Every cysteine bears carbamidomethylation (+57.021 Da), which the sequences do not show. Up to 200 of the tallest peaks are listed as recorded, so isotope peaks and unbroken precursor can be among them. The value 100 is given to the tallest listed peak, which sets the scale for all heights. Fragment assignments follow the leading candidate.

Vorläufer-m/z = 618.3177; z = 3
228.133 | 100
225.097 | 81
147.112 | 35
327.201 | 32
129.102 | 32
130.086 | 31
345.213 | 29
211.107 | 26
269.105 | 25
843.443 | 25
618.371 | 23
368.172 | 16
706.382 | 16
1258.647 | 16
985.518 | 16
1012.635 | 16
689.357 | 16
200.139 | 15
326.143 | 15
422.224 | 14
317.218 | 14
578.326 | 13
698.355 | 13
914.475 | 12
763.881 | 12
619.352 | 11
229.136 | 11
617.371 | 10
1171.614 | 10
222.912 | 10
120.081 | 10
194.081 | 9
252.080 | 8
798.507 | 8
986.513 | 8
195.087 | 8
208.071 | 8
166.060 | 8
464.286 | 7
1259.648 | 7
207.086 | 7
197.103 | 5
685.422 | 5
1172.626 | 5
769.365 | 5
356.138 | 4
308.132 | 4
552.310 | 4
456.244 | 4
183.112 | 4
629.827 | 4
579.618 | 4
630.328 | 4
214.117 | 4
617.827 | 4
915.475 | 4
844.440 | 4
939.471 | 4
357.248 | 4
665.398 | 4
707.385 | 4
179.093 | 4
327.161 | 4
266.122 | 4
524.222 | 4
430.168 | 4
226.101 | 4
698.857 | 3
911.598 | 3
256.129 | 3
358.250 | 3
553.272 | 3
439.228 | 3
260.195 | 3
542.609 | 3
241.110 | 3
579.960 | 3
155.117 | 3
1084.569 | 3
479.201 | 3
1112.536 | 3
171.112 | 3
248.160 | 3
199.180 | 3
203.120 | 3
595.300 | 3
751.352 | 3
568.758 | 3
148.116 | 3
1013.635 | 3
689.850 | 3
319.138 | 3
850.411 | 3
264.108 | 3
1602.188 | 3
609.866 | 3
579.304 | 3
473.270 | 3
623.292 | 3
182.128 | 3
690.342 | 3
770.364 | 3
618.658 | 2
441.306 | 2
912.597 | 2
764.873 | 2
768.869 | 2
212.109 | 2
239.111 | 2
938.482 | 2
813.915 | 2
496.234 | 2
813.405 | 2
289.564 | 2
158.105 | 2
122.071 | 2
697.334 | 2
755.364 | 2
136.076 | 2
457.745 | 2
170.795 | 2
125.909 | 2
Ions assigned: 120.08 is Imm-F, 129.10 is y1-H2O, 130.09 is y1-NH3, 147.11 is y1, 148.12 is y1 isotope, 171.11 is internal VA, 200.14 is a2, 211.11 is b2-NH3, 212.11 is b2-NH3 isotope, 228.13 is b2, 229.14 is b2 isotope, 241.11 is internal MH-CO, 260.20 is y2, 266.12 is internal HQ, 269.11 is internal MH, 317.22 is y3, 319.14 is internal NFG, 327.20 is b3, 356.14 is internal MHS, 368.17 is internal VMH, 422.22 is y7++, 457.75 is y8++, 464.29 is y4, 496.23 is internal QVMH, 542.61 is y15+++, 578.33 is y5, 595.30 is b5, 629.83 is y12++, 630.33 is y12++ isotope, 689.36 is y6-NH3, 689.85 is y13-NH3++, 698.36 is y13++, 698.86 is y13++ isotope, 706.38 is y6, 707.39 is y6 isotope, 751.35 is b7-H2O, 755.36 is y14-NH3++, 763.88 is y14++, 768.87 is b14++, 769.37 is b7, 770.36 is b7 isotope, 813.41 is y15++, 843.44 is y7, 844.44 is y7 isotope, 850.41 is b8-H2O, 914.48 is y8, 915.48 is y8 isotope, 939.47 is b9, 985.52 is y9, 986.51 is y9 isotope, 1171.61 is y11, 1172.63 is y11 isotope, 1258.65 is y12, 1259.65 is y12 isotope
Best candidate: VQVMHSSVAAHQNFGLK [near certain]
Modified residues: none; Elemental formula: C81H129N25O23S; Monoisotopic mass: 1851.9414 Da; Mass error: -5.5 ppm; Intensity explained: 60%; Bond coverage: 15 of 16; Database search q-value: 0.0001; Taxon: Mus musculus
Looks chimeric with: SHTILLVQPTK/2 at m/z 618.87, with 225.10 is b2, 248.16 is y2, 326.14 is b3, 345.21 is y3, 439.23 is b4, 473.27 is y4, 552.31 is b5, 665.40 is b6, 685.42 is y6, 798.51 is y7, 1012.64 is y9

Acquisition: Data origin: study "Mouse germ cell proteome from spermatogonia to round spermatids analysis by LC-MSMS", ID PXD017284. The sample was obtained from Mus musculus. Sample conditions: material: male germ cells; fraction: fraction 5. Protease: trypsin. Instrument = Q Exactive HF; fragmentation = HCD.